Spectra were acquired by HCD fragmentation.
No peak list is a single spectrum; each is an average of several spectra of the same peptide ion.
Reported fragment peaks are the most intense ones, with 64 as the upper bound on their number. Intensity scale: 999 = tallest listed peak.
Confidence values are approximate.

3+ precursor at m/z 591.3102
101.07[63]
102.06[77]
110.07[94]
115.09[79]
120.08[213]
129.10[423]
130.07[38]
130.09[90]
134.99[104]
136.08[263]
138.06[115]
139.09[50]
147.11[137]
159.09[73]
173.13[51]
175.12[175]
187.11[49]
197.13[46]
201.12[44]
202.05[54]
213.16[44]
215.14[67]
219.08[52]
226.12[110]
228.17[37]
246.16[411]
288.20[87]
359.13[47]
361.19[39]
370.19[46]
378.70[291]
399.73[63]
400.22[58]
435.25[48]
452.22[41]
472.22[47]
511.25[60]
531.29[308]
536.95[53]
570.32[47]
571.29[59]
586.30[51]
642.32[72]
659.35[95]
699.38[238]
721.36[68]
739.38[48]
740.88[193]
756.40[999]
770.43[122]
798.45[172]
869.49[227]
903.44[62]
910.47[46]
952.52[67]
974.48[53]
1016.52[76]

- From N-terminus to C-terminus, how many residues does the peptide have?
  A total of 16 residues.

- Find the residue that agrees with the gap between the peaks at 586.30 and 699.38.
  Measured gap 113.08 versus residue mass 113.08: a match to leucine or isoleucine (L/I).

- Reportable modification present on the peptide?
  The answer is yes: oxidation on M9.

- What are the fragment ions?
  imm Q (101.07); imm W (159.09); y1 (175.12); internal LV (213.16); internal AM[Oxidation] (219.08); internal PQ (226.12); b2 (228.17); y2 (246.16); internal GDW (359.13); y3 (361.19); y7-NH3²⁺ (370.19); y7²⁺ (378.70); b7²⁺ (399.73); b7²⁺ isotope (400.22); b8²⁺ (435.25); y8²⁺ (452.22); internal GDWL (472.22); internal PQGLD (511.25); y5 (531.29); b5 (586.30); y6-NH3 (642.32); y6 (659.35); b6 (699.38); y7-NH3 (739.38); y7 (756.40); b7 (798.45); b8 (869.49); y8 (903.44); y9-CH4SO (910.47); b9-CH4SO (952.52); y9 (974.48); b9 (1016.52)

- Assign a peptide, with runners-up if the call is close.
  VKGDWLVAM[Oxidation]PQGLDAR
Posterior probability: 99%

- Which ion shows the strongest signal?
  m/z 756.40 corresponds to y7, i.e. the last 7 residues (PQGLDAR), charge 1+.

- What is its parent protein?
  Probable acrylyl-CoA reductase AcuI (acuI, P26646), residues 104 to 119.

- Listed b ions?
  b2, b5, b6, b7, b8 and b9.

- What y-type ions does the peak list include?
  y1, y2, y3, y5, y6, y7, y8 and y9.